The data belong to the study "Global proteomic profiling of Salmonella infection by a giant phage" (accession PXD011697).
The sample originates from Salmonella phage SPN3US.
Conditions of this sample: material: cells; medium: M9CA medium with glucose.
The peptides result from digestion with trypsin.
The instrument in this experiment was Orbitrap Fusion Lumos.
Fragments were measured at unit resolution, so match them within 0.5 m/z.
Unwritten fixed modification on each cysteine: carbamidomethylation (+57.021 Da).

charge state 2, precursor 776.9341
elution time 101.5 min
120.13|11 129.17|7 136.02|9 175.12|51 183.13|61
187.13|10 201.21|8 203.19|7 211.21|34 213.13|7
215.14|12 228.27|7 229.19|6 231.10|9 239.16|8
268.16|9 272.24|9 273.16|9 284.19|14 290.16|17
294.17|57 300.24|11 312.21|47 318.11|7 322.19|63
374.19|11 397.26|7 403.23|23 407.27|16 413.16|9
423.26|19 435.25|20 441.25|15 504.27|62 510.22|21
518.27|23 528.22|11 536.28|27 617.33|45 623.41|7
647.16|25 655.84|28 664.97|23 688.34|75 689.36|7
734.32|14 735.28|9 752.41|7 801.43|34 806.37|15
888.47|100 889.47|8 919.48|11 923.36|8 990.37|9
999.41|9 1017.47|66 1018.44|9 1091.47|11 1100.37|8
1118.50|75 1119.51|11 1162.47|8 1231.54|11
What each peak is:
m/z 175.12: y1 +R
m/z 290.16: y2 +D
m/z 403.23: y3 +I
m/z 504.27: y4 +T
m/z 617.33: y5 +L
m/z 688.34: y6 +A
m/z 801.43: y7 +L
m/z 888.47: y8 +S
m/z 1017.47: y9 +E
m/z 1118.50: y10 +T
m/z 1231.54: y11 +L
m/z 664.97: y12++ +P
m/z 322.19: b3 +[Glu->pyro-Glu]-ELP
m/z 435.25: b4 +L
m/z 536.28: b5 +T
m/z 752.41: b7 +ES
m/z 273.16: y2-NH3
m/z 655.84: y12-H2O++
m/z 518.27: b5-H2O
m/z 734.32: b7-H2O
m/z 294.17: a3
m/z 407.27: a4
m/z 689.36: y6 isotope
m/z 889.47: y8 isotope
m/z 1018.44: y9 isotope
m/z 1119.51: y10 isotope
Rank 1: [Glu->pyro-Glu]-ELPLTESLALTIDR 0.70 or none of these 0.30
Measured neutral mass: 1551.854 Da